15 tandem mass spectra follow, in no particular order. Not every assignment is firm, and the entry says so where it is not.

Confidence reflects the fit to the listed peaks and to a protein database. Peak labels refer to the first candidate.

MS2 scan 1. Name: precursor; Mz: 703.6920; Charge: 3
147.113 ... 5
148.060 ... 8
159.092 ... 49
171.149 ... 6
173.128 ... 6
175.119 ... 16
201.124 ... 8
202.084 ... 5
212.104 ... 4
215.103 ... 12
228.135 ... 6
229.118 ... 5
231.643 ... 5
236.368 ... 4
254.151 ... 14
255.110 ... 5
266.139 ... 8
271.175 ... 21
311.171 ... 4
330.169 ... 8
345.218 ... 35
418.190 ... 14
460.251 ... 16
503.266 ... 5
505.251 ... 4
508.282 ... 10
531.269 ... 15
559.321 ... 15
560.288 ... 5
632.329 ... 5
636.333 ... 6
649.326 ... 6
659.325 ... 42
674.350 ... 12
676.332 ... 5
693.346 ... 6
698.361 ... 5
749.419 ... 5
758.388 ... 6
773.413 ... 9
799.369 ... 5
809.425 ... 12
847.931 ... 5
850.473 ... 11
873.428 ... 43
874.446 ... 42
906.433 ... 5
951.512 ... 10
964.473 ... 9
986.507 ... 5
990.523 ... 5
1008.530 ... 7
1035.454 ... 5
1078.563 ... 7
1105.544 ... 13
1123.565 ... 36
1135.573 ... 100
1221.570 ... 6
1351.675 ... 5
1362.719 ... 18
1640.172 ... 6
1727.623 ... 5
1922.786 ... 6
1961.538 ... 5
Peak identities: 147.113 y1 | 345.218 y3 | 508.282 y4 | 636.333 y5 | 749.419 y6 | 850.473 y7 | 951.512 y8 | 1008.530 y9 | 1123.565 y10 | 1351.675 y12 | 676.332 y12++ | 418.190 b3 | 531.269 b4 | 266.139 b4++ | 659.325 b5 | 330.169 b5++ | 758.388 b6 | 873.428 b7 | 986.507 b8 | 990.523 y9-H2O | 1105.544 y10-H2O | 809.425 b7-CH4SO
ID: RNM[Oxidation]IQVDLN[Deamidated]GTTLQYPTK [90%]
Modified residues: oxidation on M3 and deamidation on N9; Precursor error: -1.4 ppm; Neutral mass: 2108.054 Da

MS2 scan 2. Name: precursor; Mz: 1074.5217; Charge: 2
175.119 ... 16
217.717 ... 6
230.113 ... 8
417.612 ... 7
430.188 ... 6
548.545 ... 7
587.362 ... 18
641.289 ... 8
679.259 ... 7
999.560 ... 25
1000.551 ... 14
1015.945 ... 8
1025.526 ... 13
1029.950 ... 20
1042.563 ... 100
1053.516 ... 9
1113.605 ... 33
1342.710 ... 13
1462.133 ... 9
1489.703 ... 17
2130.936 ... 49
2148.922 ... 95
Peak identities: 175.119 y1 | 587.362 y5 | 1042.563 y10 | 1113.605 y11 | 1342.710 y13 | 230.113 b2 | 641.289 b7-H2O
ID: TQSAGDVM[Oxidation]TQAPGSVDGK[Carbamyl]ALR [40%]
Neutral mass: 2147.029 Da

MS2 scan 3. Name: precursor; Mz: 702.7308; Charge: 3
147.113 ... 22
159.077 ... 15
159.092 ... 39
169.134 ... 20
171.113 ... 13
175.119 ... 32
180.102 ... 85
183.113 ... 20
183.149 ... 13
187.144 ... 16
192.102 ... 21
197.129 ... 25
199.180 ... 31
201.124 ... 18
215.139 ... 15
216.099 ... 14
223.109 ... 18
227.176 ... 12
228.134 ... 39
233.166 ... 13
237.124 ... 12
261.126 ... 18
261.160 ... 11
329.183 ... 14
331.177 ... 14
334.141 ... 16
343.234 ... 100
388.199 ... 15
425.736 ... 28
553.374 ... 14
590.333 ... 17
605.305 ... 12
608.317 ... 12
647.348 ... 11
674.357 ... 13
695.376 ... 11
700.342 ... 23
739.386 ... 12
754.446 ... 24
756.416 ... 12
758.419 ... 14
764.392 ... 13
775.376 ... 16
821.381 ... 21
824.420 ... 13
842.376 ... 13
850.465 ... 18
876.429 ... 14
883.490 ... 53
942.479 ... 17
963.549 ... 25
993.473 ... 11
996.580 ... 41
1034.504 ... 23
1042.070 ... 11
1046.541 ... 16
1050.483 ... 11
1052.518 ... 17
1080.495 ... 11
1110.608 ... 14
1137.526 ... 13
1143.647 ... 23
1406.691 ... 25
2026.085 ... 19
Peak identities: 147.113 y1 | 343.234 y3 | 553.374 y5 | 754.446 y7 | 883.490 y8 | 996.580 y9 | 1143.647 y10 | 261.126 b2 | 608.317 b5 | 850.465 b7 | 425.736 b7++ | 963.549 b8 | 1110.608 b9 | 197.129 b2-CH4SO
ID: LM[Oxidation]PLHK[Carbamyl]ALFIESNPIPVK [90%]
Modified residues: oxidation on M2 and carbamylation on K6; Precursor error: -0.1 ppm; Neutral mass: 2105.171 Da

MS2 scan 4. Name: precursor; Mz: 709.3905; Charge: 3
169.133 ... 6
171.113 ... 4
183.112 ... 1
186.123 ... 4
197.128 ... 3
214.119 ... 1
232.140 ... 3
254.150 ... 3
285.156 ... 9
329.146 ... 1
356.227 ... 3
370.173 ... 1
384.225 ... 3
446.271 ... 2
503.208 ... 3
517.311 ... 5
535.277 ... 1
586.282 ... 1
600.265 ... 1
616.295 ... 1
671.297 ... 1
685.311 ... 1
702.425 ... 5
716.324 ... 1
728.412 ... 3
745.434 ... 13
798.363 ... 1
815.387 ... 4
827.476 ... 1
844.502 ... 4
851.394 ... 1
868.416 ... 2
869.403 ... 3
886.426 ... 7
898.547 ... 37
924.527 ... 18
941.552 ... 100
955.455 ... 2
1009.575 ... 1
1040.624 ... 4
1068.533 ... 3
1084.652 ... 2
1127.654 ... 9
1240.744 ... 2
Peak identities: 232.140 y2 | 446.271 y4 | 517.311 y5 | 745.434 y7 | 844.502 y8 | 941.552 y9 | 1040.624 y10 | 1127.654 y11 | 1240.744 y12 | 171.113 b2 | 285.156 b3 | 384.225 b4 | 586.282 b6 | 815.387 b9 | 886.426 b10 | 728.412 y7-NH3 | 827.476 y8-NH3 | 924.527 y9-NH3 | 798.363 b9-NH3 | 868.416 b10-H2O | 869.403 b10-NH3 | 1068.533 b12-H2O | 356.227 a4 | 169.133 int. VP-CO | 186.123 int. NV-CO | 197.128 int. VP | 214.119 int. NV | 254.150 int. PVG | 329.146 int. NVD
ID: GLNVDSTGAAISVPVGK[Carbamyl]ATLGR [90%]
Modified residues: carbamylation on K17; Precursor error: +0.3 ppm; Neutral mass: 2125.150 Da

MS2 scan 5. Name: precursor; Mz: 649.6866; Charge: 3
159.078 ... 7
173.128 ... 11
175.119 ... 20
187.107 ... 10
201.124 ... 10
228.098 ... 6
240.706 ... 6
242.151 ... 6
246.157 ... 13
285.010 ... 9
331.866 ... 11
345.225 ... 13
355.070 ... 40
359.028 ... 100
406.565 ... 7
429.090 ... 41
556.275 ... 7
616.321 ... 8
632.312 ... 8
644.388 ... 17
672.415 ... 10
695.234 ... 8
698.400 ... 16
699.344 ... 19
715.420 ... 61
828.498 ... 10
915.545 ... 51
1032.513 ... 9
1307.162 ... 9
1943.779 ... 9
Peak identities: 175.119 y1 | 246.157 y2 | 345.225 y3 | 644.388 y5 | 715.420 y6 | 828.498 y7 | 915.545 y8 | 699.344 b6 | 1032.513 b9 | 698.400 y6-NH3 | 187.107 a2 | 173.128 int. SL-CO | 201.124 int. SL
ID: VDQWGIFSVSLAQK[Carbamyl]VAR [90%]
Modified residues: carbamylation on K14; Precursor error: +0.3 ppm; Neutral mass: 1946.038 Da

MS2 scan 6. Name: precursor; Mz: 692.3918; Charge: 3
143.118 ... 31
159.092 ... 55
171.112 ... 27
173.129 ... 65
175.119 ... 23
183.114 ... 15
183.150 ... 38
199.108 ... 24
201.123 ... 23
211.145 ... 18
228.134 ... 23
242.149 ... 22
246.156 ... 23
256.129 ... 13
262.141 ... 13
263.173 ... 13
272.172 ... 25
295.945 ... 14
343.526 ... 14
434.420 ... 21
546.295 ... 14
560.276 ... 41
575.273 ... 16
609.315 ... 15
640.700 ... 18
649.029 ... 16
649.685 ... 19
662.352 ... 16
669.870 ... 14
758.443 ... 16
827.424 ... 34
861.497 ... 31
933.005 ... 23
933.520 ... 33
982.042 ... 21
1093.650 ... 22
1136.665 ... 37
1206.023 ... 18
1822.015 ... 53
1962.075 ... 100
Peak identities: 175.119 y1 | 246.156 y2 | 546.295 y4 | 758.443 y6 | 1136.665 y9 | 933.005 y16++ | 1962.075 y17 | 211.145 b2 | 609.315 b6-H2O | 183.150 a2
ID: LPTTDVAQIHQLVIK[Carbamyl]EAR [35%]
Neutral mass: 2074.154 Da

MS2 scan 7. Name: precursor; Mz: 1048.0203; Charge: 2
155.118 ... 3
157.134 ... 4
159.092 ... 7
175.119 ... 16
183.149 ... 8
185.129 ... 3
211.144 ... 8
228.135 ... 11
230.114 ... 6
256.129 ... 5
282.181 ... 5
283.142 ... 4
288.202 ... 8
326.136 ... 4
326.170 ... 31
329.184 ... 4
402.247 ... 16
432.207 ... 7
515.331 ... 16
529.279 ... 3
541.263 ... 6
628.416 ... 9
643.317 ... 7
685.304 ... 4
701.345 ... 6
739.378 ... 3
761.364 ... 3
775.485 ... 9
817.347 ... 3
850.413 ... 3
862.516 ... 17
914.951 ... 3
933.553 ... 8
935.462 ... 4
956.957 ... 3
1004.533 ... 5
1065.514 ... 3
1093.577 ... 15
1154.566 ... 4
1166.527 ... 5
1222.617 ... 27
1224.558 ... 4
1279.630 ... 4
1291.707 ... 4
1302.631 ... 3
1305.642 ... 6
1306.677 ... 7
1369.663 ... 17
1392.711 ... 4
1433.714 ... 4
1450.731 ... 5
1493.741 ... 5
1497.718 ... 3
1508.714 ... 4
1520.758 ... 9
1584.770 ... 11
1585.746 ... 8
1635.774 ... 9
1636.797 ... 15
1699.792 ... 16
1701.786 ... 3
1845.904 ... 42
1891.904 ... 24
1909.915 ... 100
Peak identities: 175.119 y1 | 288.202 y2 | 402.247 y3 | 515.331 y4 | 628.416 y5 | 775.485 y6 | 862.516 y7 | 933.553 y8 | 1093.577 y9 | 1222.617 y10 | 1369.663 y11 | 1497.718 y12 | 1699.792 y14 | 1909.915 y16 | 185.129 b2 | 282.181 b3 | 1433.714 y12-CH4SO | 1520.758 y13-CH4SO | 1635.774 y14-CH4SO | 1891.904 y16-H2O | 157.134 a2 | 183.149 int. LP-CO | 211.144 int. LP | 228.135 int. LN | 326.170 int. PLD | 541.263 int. PLDSQ
ID: ALPLDSQM[Oxidation]EC[Carbamidomethyl]ASFLLNLR via the M+1 peak [99%]
Modified residues: oxidation on M8 and carbamidomethylation on C10; Neutral mass: 2094.026 Da (M+1 peak)

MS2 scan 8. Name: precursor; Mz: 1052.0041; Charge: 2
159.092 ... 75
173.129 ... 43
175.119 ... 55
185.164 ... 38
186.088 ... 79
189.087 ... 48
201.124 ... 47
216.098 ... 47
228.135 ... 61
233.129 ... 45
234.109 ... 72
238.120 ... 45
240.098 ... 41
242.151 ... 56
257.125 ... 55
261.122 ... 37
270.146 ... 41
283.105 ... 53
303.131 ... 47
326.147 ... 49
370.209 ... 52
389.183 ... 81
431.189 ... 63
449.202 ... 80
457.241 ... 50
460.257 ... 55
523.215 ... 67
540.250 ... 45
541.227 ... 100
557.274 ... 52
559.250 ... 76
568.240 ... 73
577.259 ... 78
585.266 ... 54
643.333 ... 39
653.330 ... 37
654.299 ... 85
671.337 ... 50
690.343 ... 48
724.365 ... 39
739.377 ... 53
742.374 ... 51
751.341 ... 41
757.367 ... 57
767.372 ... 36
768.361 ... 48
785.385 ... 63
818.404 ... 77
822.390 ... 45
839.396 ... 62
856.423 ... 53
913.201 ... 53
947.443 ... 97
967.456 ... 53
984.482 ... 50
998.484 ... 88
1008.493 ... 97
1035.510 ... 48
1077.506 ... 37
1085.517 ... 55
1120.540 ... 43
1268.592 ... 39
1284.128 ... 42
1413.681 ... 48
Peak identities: 234.109 y2 | 449.202 y4 | 577.259 y5 | 690.343 y6 | 818.404 y8 | 947.443 y9 | 186.088 b2 | 585.266 b6 | 785.385 b8 | 856.423 b9 | 984.482 b10 | 1085.517 b11 | 1413.681 b15 | 216.098 y2-H2O | 303.131 y3-H2O | 431.189 y4-H2O | 559.250 y5-H2O | 283.105 b3-NH3 | 568.240 b6-NH3 | 767.372 b8-H2O | 768.361 b8-NH3 | 839.396 b9-NH3 | 967.456 b10-NH3 | 1268.592 b13-NH3 | 557.274 a6 | 173.129 int. IS-CO | 189.087 int. ST | 201.124 int. IS | 242.151 int. LQ | 257.125 int. QQ | 370.209 int. LQQ | 457.241 int. LQQS
ID: NANDGISLAQTAEGALQQSTN [99%]
Modified residues: none; Precursor error: +2.9 ppm; Neutral mass: 2101.994 Da; Termini: one end was not made by the enzyme

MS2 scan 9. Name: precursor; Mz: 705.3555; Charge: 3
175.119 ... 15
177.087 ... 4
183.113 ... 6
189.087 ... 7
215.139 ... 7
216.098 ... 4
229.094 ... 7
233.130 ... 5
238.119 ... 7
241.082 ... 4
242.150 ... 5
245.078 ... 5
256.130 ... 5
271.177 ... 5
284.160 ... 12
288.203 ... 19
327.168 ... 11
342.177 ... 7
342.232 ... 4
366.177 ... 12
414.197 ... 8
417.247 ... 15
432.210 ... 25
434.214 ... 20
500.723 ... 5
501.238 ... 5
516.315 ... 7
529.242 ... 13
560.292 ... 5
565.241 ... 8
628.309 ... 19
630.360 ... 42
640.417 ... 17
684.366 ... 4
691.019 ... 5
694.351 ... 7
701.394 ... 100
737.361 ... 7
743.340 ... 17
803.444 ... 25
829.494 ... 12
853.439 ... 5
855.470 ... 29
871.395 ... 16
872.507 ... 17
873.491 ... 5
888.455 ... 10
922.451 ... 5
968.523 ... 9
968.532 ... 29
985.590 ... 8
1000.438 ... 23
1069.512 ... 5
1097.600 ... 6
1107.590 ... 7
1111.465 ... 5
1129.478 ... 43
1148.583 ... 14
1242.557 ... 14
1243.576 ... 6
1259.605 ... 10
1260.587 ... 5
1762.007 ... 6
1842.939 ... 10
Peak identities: 175.119 y1 | 288.203 y2 | 417.247 y3 | 516.315 y4 | 630.360 y5 | 701.394 y6 | 985.590 y8 | 366.177 b3 | 529.242 b4 | 628.309 b5 | 743.340 b6 | 871.395 b7 | 1000.438 b8 | 500.723 b8++ | 1129.478 b9 | 565.241 b9++ | 1242.557 b10 | 271.177 y2-NH3 | 684.366 y6-NH3 | 855.470 y7-NH3 | 1097.600 y9-NH3 | 1111.465 b9-H2O | 414.197 int. ANVE
ID: VEHYVDQEELK[Carbamyl]ANVELR [90%]
Modified residues: carbamylation on K11; Precursor error: +0.3 ppm; Neutral mass: 2113.045 Da

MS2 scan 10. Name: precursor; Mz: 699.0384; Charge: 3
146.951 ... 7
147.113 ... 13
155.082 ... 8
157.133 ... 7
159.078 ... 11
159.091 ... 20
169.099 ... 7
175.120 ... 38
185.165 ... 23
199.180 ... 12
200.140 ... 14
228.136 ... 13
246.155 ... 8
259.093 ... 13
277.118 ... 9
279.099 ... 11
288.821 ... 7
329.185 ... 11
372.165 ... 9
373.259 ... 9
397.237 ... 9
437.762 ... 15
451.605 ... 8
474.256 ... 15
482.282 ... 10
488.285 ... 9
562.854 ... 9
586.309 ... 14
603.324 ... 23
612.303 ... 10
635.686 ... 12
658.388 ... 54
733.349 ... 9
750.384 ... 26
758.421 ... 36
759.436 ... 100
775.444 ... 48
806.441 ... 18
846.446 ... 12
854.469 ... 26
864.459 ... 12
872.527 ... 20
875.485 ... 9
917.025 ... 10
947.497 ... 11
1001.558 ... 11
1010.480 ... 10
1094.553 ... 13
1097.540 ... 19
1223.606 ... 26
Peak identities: 175.120 y1 | 373.259 y3 | 488.285 y4 | 658.388 y6 | 759.436 y7 | 872.527 y8 | 1001.558 y9 | 228.136 b2 | 864.459 b7 | 1094.553 b9 | 1223.606 b10 | 612.303 b10++ | 846.446 b7-H2O | 947.497 b8-H2O | 474.256 b8-H2O++ | 200.140 a2 | 159.078 int. TG | 259.093 int. EE
ID: VQVEH[Carbamidomethyl]TITEEITGIDVVR [50%]; or VQVE[Carbamidomethyl]HTITEEITGIDVVR [25%]
The peaks do not settle the modification site.
Neutral mass: 2094.093 Da

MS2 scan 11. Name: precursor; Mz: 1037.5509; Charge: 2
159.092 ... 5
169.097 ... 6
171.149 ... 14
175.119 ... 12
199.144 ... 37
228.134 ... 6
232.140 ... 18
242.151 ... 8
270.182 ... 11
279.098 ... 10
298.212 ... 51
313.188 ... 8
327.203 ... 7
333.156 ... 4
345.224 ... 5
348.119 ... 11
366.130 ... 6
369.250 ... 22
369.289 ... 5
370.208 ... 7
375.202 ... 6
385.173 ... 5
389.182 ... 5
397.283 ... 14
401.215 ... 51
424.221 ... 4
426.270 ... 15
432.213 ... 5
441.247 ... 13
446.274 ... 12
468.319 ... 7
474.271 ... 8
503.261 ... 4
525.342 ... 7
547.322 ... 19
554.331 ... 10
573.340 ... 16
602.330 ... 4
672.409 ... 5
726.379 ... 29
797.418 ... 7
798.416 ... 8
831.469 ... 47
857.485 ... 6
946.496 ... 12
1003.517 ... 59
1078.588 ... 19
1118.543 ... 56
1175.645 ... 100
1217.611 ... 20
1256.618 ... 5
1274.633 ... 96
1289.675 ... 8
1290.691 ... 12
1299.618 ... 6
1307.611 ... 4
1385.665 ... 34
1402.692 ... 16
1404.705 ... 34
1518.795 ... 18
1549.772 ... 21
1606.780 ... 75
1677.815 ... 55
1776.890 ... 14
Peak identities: 175.119 y1 | 232.140 y2 | 345.224 y3 | 446.274 y4 | 547.322 y5 | 831.469 y8 | 946.496 y9 | 1003.517 y10 | 1118.543 y11 | 1217.611 y12 | 1274.633 y13 | 1402.692 y14 | 1549.772 y15 | 1606.780 y16 | 1677.815 y17 | 1776.890 y18 | 199.144 b2 | 298.212 b3 | 397.283 b4 | 468.319 b5 | 525.342 b6 | 672.409 b7 | 857.485 b9 | 1256.618 y13-H2O | 1385.665 y14-NH3 | 171.149 a2 | 369.289 a4 | 228.134 int. NI | 270.182 int. VVA | 327.203 int. VVAG | 333.156 int. GFQ | 369.250 int. VVVA | 375.202 int. VAGF
ID: VVVVAGFQGVDGN[Deamidated]GNITTLGR [99%]
Modified residues: deamidation on N13; Precursor error: +0.9 ppm; Neutral mass: 2073.087 Da

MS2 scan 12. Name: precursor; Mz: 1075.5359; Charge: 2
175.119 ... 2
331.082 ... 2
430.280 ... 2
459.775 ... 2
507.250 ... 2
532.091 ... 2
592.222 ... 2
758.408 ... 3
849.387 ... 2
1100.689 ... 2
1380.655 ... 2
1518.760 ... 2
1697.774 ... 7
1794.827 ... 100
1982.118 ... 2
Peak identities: no assignments
ID: unassigned
Neutral mass: 2149.057 Da

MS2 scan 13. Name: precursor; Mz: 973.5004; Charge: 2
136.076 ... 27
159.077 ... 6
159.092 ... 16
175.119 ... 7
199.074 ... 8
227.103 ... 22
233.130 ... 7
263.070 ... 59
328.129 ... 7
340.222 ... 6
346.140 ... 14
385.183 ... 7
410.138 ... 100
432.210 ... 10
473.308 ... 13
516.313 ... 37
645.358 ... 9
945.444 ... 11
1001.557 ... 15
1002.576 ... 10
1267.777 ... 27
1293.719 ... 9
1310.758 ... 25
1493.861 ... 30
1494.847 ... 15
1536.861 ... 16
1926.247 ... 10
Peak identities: 516.313 y4 | 645.358 y5 | 1001.557 y9 | 1310.758 y12 | 1536.861 y14 | 263.070 b2 | 410.138 b3 | 945.444 b8 | 346.140 b3-CH4SO | 227.103 int. PE
ID: M[Oxidation]DFPEPVISVAVEPK[Carbamyl]TK [35%]
Neutral mass: 1944.986 Da

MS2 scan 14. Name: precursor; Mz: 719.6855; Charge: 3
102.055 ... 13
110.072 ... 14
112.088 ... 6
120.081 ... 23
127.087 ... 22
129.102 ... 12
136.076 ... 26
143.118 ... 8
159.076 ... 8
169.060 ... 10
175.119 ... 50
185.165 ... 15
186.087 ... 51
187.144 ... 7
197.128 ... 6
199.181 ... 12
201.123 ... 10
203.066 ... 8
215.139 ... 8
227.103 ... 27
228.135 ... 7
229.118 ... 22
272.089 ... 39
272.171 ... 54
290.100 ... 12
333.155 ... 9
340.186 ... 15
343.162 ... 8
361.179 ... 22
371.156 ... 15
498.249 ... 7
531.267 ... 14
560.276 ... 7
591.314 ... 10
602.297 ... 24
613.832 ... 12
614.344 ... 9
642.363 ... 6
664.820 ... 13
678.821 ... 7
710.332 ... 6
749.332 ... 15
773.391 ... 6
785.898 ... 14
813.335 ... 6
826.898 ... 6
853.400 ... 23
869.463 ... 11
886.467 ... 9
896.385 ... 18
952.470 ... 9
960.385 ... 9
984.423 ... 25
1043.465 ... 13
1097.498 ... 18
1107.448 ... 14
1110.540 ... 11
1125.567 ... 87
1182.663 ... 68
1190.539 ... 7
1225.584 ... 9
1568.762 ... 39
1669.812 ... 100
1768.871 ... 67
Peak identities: 175.119 y1 | 361.179 y3 | 1125.567 y10 | 1568.762 y15 | 1669.812 y16 | 1768.871 y17 | 203.066 b2 | 290.100 b3 | 826.898 y16-NH3++ | 272.089 b3-H2O | 371.156 b4-H2O | 340.186 int. PEL | 102.055 imm(E) | 112.088 imm(R-NH3)
ID: SDSVVTGAISN[Deamidated]GRPELPDADR [75%]
Neutral mass: 2156.035 Da

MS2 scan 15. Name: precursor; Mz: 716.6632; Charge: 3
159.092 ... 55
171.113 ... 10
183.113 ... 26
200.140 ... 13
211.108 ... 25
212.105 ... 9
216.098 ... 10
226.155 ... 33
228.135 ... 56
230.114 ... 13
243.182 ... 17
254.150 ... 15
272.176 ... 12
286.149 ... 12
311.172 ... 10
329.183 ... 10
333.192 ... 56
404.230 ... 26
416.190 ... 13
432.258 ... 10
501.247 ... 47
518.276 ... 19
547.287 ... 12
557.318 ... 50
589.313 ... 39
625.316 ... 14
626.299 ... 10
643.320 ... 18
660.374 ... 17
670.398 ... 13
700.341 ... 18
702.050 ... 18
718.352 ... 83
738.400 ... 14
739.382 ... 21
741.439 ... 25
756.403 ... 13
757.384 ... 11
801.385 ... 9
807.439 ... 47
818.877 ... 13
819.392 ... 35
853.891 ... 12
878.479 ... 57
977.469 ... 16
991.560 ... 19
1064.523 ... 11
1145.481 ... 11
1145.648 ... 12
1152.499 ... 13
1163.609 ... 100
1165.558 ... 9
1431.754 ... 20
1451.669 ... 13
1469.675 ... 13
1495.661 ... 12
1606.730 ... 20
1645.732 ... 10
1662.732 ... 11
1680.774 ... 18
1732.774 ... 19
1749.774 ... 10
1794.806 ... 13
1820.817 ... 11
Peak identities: no assignments
ID: unassigned
Neutral mass: 2146.968 Da

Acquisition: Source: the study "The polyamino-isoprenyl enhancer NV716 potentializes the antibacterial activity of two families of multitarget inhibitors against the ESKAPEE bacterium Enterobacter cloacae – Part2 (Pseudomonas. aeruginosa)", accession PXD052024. The analysed material came from Pseudomonas aeruginosa BWHPSA046. Protease: trypsin. Instrument for these spectra: Q Exactive Plus. The peak lists were processed by MaxQuant, which moves fragments of known charge to their 1+ m/z.